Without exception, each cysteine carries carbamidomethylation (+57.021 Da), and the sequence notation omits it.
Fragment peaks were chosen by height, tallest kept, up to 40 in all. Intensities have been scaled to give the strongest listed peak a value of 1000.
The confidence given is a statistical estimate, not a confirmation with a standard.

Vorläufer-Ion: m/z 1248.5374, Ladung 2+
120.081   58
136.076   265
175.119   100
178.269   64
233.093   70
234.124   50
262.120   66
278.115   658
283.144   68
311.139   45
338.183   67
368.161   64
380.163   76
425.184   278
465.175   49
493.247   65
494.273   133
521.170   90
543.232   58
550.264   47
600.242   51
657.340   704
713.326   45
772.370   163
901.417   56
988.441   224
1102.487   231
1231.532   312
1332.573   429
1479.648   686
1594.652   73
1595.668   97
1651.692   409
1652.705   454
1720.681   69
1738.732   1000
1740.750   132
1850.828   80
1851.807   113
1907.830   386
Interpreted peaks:
m/z 120.08: immonium F
m/z 136.08: immonium Y
m/z 175.12: y1
m/z 234.12: internal NF-CO
m/z 262.12: internal NF
m/z 278.12: b2
m/z 283.14: internal FY-CO
m/z 311.14: internal FY
m/z 338.18: y2
m/z 368.16: internal FYG
m/z 425.18: b3
m/z 494.27: y4
m/z 657.34: y5
m/z 772.37: y6
m/z 901.42: y7
m/z 988.44: y8
m/z 1102.49: y9
m/z 1231.53: y10
m/z 1332.57: y11
m/z 1479.65: y12
m/z 1594.65: y13
m/z 1595.67: b14
m/z 1651.69: y14
m/z 1652.71: y14 iso1
m/z 1738.73: y15
m/z 1851.81: y16
Shortlist: {"YNFYGLSGDFTENSEDYGVYR": "very strong, 99%"}
Formula: C113H150N26O39
Matched intensity: 84%
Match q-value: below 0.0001
Neutral mass: 2495.060 Da
Order not fixed by the main ion series: Y1-N2, Y4-G5, G18-V19

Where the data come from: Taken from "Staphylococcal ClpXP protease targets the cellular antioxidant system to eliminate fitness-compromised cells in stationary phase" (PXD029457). The sample was obtained from Staphylococcus aureus. 100 µg protein reduced (DTT), alkylated (iodoacetamide), trypsin digested, C18 cleaned; 500 ng on 50 cm PepMap C18 nanoLC, 155 min gradient; Orbitrap Fusion Lumos DDA, HCD, MS1 120k, MS2 30k. Protein cleavage by trypsin. The instrument in this experiment was Orbitrap Fusion Lumos.